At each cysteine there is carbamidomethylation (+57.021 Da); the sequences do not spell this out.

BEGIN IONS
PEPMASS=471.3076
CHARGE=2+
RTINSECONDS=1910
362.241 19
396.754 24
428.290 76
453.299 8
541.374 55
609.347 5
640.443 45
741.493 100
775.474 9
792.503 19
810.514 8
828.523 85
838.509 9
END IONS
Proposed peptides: {"LSTVIPAIK": "99%"}
Modified residues: none; Formula: C44H80N10O12
Peak identities:
y7 741.493
y8 828.523
y4 428.290
y5 541.374
y6 640.443
y7-H2O++ 362.241
y8-H2O 810.514

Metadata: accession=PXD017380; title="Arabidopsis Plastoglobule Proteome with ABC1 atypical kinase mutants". The sample was prepared from Arabidopsis thaliana. Peptides were produced with trypsin as the protease. The instrument was Q Exactive.